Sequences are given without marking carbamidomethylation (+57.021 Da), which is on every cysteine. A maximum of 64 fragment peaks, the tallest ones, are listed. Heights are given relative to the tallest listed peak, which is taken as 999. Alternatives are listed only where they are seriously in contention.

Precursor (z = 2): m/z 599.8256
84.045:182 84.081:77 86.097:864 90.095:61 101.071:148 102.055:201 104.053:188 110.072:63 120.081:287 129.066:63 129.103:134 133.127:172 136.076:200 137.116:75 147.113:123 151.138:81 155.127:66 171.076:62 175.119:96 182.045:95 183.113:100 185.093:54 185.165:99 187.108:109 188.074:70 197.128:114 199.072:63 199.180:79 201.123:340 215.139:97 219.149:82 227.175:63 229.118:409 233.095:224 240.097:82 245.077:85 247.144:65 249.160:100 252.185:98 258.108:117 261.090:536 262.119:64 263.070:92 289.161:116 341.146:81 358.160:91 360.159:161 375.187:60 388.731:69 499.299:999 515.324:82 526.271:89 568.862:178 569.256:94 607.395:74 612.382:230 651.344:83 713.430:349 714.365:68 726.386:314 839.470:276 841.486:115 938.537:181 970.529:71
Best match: LDQ(deam)QTLPLGGR
Confidence: high
Competing matches: none
Matched intensity: 40%; Organism: Homo sapiens; Order not shown by the fragments: L1-D2, P7-L8
What each peak is:
  175.119 y1
  289.161 y3
  499.299 y5
  612.382 y6
  713.430 y7
  841.486 y8
  970.529 y9
  229.118 b2
  358.160 b3
  569.256 b5-H2O
  201.123 a2
  84.045 imm. Q-NH3
  86.097 imm. L/I
  101.071 imm. Q

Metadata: The material is from Homo sapiens. The sample: strain: A549; material: cells; treatment: TNF-alpha; extract: FLAG-TNF receptor complex pull-down, in-gel digestion; method: SILAC labelling; fraction: 2. The proteins had been digested by trypsin. Fragment ions were generated by HCD.